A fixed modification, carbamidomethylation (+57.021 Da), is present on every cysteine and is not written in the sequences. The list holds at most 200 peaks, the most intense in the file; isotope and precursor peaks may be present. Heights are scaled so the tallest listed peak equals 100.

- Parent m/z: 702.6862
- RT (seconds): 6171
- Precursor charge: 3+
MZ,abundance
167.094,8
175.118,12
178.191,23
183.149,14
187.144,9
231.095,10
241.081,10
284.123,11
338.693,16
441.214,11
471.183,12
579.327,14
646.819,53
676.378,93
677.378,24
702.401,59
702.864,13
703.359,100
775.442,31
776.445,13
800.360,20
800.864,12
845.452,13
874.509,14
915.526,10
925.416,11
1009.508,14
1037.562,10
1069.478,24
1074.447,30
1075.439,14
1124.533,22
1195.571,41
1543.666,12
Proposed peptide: SGPPTSQADLDYVVPQIYR 90%
Modified residues: none
Chemical formula: C94H144N24O31
Theoretical neutral mass: 2105.0429 Da
Mass error: -2.9 ppm
Bonds covered: 6 of 18
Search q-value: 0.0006
Protein match: GPI ethanolamine phosphate transferase 3, catalytic subunit (PIGO, Q8TEQ8)
Location: 784-802
Species: Homo sapiens
Precursor neutral mass: 2105.037 Da
Termini: one end was not made by the enzyme
Order not shown by the fragments: S1-D11, Q16-Y18
Fragment ions: 175.118: y1, 338.693: y5++, 579.327: y4, 676.378: y5, 677.378: y5 iso1, 775.442: y6, 776.445: y6 iso1, 874.509: y7, 1037.562: y8, 1069.478: b11

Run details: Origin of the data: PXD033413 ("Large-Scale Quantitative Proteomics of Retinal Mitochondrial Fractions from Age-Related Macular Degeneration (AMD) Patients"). The biological material was derived from Homo sapiens. The peptides result from digestion with trypsin. Analysis was carried out on Orbitrap Fusion Lumos.